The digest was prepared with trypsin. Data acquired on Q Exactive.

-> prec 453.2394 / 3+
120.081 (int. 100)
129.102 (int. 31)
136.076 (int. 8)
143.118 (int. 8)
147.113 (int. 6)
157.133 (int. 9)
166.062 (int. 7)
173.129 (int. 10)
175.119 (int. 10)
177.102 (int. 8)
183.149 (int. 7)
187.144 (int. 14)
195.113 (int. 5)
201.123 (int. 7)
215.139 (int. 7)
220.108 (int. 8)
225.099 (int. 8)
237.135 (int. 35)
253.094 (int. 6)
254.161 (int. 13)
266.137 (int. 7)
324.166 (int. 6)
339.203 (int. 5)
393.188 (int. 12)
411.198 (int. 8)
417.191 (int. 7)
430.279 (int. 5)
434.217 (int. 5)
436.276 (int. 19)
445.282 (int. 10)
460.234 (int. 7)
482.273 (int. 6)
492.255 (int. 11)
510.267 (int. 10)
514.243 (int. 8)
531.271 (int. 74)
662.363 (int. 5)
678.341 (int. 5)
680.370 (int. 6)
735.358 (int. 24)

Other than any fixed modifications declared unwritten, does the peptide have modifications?
None.

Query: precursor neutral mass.
1356.696 Da, from (m/z − 1.00728) × 3.

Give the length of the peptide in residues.
It contains 13 residues.

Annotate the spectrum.
434.22 y4 | 531.27 y5 +P | 266.14 y5^2 | 678.34 y6 +F | 735.36 y7 +G | 237.14 b2 +VH | 324.17 b3 +S | 411.20 b4 +S | 510.27 b5 +V | 680.37 b7 +LG | 417.19 y4-NH3 | 514.24 y5-NH3 | 393.19 b4-H2O | 492.26 b5-H2O | 662.36 b7-H2O | 482.27 a5 | 225.10 HS internal | 254.16 PR internal | 120.08 imm(F)

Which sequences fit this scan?
#1 VHSSVLGFPRMGA (0.99)

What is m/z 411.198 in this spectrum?
m/z 411.198 = b4; the first 4 residues (VHSS), charge 1+.

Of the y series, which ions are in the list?
y4, y5, y6 and y7.

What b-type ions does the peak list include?
b2, b3, b4, b5 and b7.

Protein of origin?
5-methyltetrahydropteroyltriglutamate--homocysteine S-methyltransferase (AA0117_g12034, A0A177D4N8, Alternaria alternata), residues 2 to 14.